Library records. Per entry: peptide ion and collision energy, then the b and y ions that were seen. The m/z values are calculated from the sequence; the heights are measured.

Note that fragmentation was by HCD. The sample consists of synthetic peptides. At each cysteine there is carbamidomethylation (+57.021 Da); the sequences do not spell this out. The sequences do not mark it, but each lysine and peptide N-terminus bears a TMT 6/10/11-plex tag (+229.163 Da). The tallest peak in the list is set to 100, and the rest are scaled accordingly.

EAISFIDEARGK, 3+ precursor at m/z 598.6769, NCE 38
1. 295.203	3 "y3^2"
2. 330.721	83 "y4^2"
3. 359.213	25 "b1"
4. 376.276	7 "y1"
5. 395.243	100 "y5^2"
6. 430.250	25 "b2"
7. 433.297	40 "y2"
8. 452.756	4 "y6^2"
9. 509.298	4 "y7^2"
10. 543.334	24 "b3"
11. 582.832	5 "y8^2"
12. 626.348	15 "y9^2"
13. 630.366	30 "b4"
14. 660.435	2 "y4"
15. 681.367	6 "b10^2"
16. 682.890	10 "y10^2"
17. 709.878	1 "b11^2"
18. 718.409	24 "y11^2"
19. 777.434	27 "b5"
20. 789.478	4 "y5"
21. 890.518	7 "b6"
22. 904.505	3 "y6"
23. 1005.545	28 "b7"
24. 1017.589	3 "y7"
25. 1134.588	7 "b8"
26. 1164.657	2 "y8"
27. 1251.689	5 "y9"

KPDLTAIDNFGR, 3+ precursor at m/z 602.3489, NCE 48
1. 175.119	33 "y1"
2. 232.140	9 "y2"
3. 294.218	13 "b1^2"
4. 342.744	2 "b2^2"
5. 379.209	9 "y3"
6. 400.258	100 "b3^2"
7. 456.800	12 "b4^2"
8. 493.252	57 "y4"
9. 507.323	23 "b5^2"
10. 542.842	14 "b6^2"
11. 587.428	9 "b1"
12. 599.384	2 "b7^2"
13. 608.279	8 "y5"
14. 656.897	6 "b8^2"
15. 721.363	4 "y6"
16. 792.400	6 "y7"
17. 799.508	4 "b3"
18. 893.448	3 "y8"
19. 1006.532	10 "y9"
20. 1121.559	2 "y10"
21. 1218.611	5 "y11"

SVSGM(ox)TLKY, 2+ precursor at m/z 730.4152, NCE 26
1. 317.202	41 "b1"
2. 416.271	52 "b2"
3. 503.303	27 "b3"
4. 539.339	34 "y2"
5. 560.324	14 "b4"
6. 639.878	100 "b8^2"
7. 652.423	43 "y3"
8. 753.471	20 "y4"
9. 808.407	14 "b6"
10. 921.491	19 "b7"
11. 957.528	19 "y6"
12. 1044.560	48 "y7"
13. 1143.628	19 "y8"

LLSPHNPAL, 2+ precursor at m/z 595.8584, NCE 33
1. 203.139	4 "y2"
2. 300.192	41 "y3"
3. 343.254	4 "b1"
4. 389.245	55 "b5^2"
5. 414.235	7 "y4"
6. 446.266	100 "b6^2"
7. 456.338	6 "b2"
8. 494.793	20 "b7^2"
9. 530.311	22 "b8^2"
10. 543.370	29 "b3"
11. 640.423	2 "b4"
12. 648.346	2 "y6"
13. 777.482	22 "b5"
14. 891.525	30 "b6"

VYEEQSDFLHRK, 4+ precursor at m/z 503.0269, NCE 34
1. 266.692	3 "y2^2"
2. 329.239	44 "b1"
3. 335.222	12 "y3^2"
4. 376.276	13 "y1"
5. 377.887	2 "y7^3"
6. 391.764	12 "y4^2"
7. 465.298	48 "y5^2"
8. 492.302	64 "b2"
9. 522.811	31 "y6^2"
10. 532.377	1 "y2"
11. 566.327	100 "y7^2"
12. 621.345	65 "b3"
13. 630.357	37 "y8^2"
14. 694.878	7 "y9^2"
15. 750.387	20 "b4"
16. 878.446	1 "b5"

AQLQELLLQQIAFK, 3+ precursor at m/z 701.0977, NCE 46
1. 301.207	10 "b1"
2. 376.276	35 "y1"
3. 429.266	40 "b2"
4. 523.344	33 "y2"
5. 542.350	36 "b3"
6. 594.381	45 "y3"
7. 595.379	9 "y8^2"
8. 670.409	37 "b4"
9. 707.465	14 "y4"
10. 799.451	100 "b5"
11. 835.524	4 "y5"
12. 912.535	43 "b6"
13. 963.582	2 "y6"
14. 1025.619	14 "b7"
15. 1138.703	2 "b8"

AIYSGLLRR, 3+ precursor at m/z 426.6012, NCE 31
1. 175.119	60 "y1"
2. 222.656	6 "y3^2"
3. 279.198	3 "y4^2"
4. 301.207	35 "b1"
5. 307.708	6 "y5^2"
6. 331.220	5 "y2"
7. 351.224	6 "y6^2"
8. 414.291	100 "b2"
9. 432.756	11 "y7^2"
10. 444.304	11 "y3"
11. 489.298	21 "y8^2"
12. 552.342	33 "b8^2"
13. 577.355	45 "b3"
14. 614.410	7 "y5"
15. 664.387	14 "b4"
16. 701.442	12 "y6"
17. 721.408	55 "b5"
18. 834.492	15 "b6"
19. 864.505	11 "y7"
20. 947.576	8 "b7"

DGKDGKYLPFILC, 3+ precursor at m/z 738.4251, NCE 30
1. 179.048	100 "y1"
2. 292.133	53 "y2"
3. 345.197	14 "b1"
4. 380.242	2 "b3^2"
5. 405.217	4 "y3"
6. 437.755	59 "b4^2"
7. 644.895	6 "b6^2"
8. 649.338	12 "y5"
9. 726.427	16 "b7^2"
10. 782.969	49 "b8^2"
11. 831.495	2 "b9^2"
12. 874.503	4 "b4"
13. 905.029	39 "b10^2"
14. 935.039	4 "y12^2"
15. 961.571	43 "b11^2"
16. 1018.113	20 "b12^2"
17. 1339.765	4 "y9"

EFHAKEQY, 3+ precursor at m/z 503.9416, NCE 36
1. 182.081	14 "y1"
2. 322.174	79 "b3^2"
3. 357.692	18 "b4^2"
4. 359.213	41 "b1"
5. 506.281	100 "b2"
6. 536.321	20 "b5^2"
7. 600.843	28 "b6^2"
8. 643.340	30 "b3"
9. 664.872	5 "b7^2"
10. 714.377	10 "b4"
11. 796.440	27 "y4"
12. 867.477	30 "y5"

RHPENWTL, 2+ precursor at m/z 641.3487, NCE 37
1. 132.102	7 "y1"
2. 233.150	21 "y2"
3. 375.216	53 "b4^2"
4. 386.271	50 "b1"
5. 432.238	100 "b5^2"
6. 523.330	27 "b2"
7. 525.278	52 "b6^2"
8. 575.801	36 "b7^2"
9. 749.426	11 "b4"
10. 759.367	6 "y6"
11. 863.469	33 "b5"
12. 896.426	4 "y7"
13. 1049.548	5 "b6"

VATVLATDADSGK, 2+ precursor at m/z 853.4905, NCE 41
1. 329.239	71 "b1"
2. 376.276	19 "y1"
3. 400.276	64 "b2"
4. 433.297	23 "y2"
5. 501.323	100 "b3"
6. 520.329	72 "y3"
7. 600.392	58 "b4"
8. 635.356	14 "y4"
9. 706.393	32 "y5"
10. 713.476	37 "b5"
11. 784.513	15 "b6"
12. 821.420	11 "y6"
13. 885.561	3 "b7"
14. 922.468	14 "y7"
15. 993.505	17 "y8"
16. 1000.588	8 "b8"
17. 1071.625	1 "b9"
18. 1106.589	12 "y9"
19. 1186.652	4 "b10"
20. 1205.657	4 "y10"
21. 1306.705	3 "y11"
22. 1377.742	4 "y12"

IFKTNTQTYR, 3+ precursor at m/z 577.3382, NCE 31
1. 175.119	100 "y1"
2. 338.182	11 "y2"
3. 343.254	53 "b1"
4. 424.294	29 "b3^2"
5. 439.230	6 "y3"
6. 474.818	20 "b4^2"
7. 490.323	10 "b2"
8. 531.839	48 "b5^2"
9. 567.289	9 "y4"
10. 582.363	48 "b6^2"
11. 620.846	20 "y8^2"
12. 646.392	68 "b7^2"
13. 668.336	12 "y5"
14. 694.380	87 "y9^2"
15. 696.916	77 "b8^2"
16. 778.448	51 "b9^2"
17. 782.379	9 "y6"
18. 883.427	11 "y7"

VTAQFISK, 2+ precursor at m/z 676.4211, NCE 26
1. 329.239	80 "b1"
2. 376.276	23 "y1"
3. 430.286	36 "b2"
4. 463.308	56 "y2"
5. 501.323	33 "b3"
6. 576.392	37 "y3"
7. 629.382	49 "b4"
8. 723.460	43 "y4"
9. 776.450	37 "b5"
10. 851.519	35 "y5"
11. 889.534	38 "b6"
12. 922.556	33 "y6"
13. 976.567	14 "b7"
14. 1023.604	100 "y7"